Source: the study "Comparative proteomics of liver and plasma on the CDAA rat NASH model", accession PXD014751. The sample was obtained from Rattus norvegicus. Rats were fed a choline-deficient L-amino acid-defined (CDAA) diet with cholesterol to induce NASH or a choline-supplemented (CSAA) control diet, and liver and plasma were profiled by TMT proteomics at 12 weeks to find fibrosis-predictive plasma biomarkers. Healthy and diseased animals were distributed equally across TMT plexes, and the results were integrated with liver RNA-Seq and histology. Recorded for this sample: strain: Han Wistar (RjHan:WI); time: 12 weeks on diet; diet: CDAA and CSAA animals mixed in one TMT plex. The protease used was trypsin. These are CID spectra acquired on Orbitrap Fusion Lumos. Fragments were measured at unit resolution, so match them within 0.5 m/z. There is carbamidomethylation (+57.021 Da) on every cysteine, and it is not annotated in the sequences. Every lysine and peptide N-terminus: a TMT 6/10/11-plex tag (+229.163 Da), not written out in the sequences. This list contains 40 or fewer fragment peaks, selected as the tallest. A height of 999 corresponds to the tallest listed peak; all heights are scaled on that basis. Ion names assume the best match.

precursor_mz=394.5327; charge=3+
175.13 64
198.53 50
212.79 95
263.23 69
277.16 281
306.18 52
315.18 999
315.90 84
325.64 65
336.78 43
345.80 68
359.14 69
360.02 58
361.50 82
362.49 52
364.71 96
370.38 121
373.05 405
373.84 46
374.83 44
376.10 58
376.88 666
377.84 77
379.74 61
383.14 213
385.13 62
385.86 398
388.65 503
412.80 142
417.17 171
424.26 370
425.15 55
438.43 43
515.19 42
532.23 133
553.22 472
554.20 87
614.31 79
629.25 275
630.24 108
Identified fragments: 175.13 y1 | 212.79 b2++ | 277.16 b3++ | 315.18 y6++ | 325.64 b4++ | 379.74 y7++ | 383.14 b5++ | 388.65 parent-H2O+++ | 417.17 y4 | 424.26 b2 | 425.15 b2 iso1 | 515.19 y5-NH3 | 532.23 y5 | 553.22 b3 | 554.20 b3 iso1 | 629.25 y6 | 630.24 y6 iso1
Proposed peptides:
1) GHEPDGGQR, 99%
Modified residues: only the fixed ones
Share of listed intensity explained: 58%
Backbone bonds with an ion: 5 of 8
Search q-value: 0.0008